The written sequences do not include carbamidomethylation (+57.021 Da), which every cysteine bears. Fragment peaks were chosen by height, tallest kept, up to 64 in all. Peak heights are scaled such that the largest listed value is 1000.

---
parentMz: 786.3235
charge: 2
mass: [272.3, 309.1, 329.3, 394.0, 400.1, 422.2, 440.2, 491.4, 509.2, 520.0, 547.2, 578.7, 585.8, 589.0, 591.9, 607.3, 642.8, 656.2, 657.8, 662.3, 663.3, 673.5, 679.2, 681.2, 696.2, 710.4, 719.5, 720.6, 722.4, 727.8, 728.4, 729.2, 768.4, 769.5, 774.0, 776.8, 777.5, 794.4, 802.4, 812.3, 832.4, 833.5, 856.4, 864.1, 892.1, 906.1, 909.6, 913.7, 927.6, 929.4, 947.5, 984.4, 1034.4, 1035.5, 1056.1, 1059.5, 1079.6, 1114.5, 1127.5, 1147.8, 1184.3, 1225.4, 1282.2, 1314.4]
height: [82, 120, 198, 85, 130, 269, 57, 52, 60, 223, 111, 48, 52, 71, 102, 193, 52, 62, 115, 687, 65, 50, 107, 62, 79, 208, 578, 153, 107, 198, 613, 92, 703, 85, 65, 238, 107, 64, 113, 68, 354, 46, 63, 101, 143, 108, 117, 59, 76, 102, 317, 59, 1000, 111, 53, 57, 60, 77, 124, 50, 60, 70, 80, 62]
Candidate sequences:
1. EQS[+79.9663]LSDGLDM[+15.9949]AGPR (confidence 0.98)
Mods: phosphorylation on S3 and oxidation on M10 | Formula: C59H99N18O28PS | Monoisotopic mass: 1570.6335 Da | Precursor error: -0.6 ppm | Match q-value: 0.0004
Fragment ions:
y2 272.3
y3 329.3
y4 400.1
b4-H3PO4 440.2
b4-H2O 520.0
y5 547.2
b5-H2O 607.3
y12²⁺ 657.8
y6 662.3
y6 M+1 663.3
precursor-H2O²⁺ 777.5
b8-H3PO4 812.3
y8 832.4
y8 M+1 833.5
b9-H3PO4 927.6
y9-H2O 929.4
y9 947.5
y10 1034.4
y10 M+1 1035.5
b11-H2O 1225.4
y12 1314.4

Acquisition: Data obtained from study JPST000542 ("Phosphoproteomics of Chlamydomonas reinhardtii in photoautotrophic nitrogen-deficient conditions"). Phosphopeptide-enriched digests of Chlamydomonas cells analysed by LC-MS/MS on an LTQ Orbitrap. Recorded for this sample: organism: Chlamydomonas reinhardtii; material: cells; genotype: wild type; medium: photoautotrophic, nitrogen-deficient, air with 5% CO2. The protease here was trypsin. What were the spectra measured on? LTQ Orbitrap. Low-resolution MS/MS; allow 0.5 m/z on fragment masses.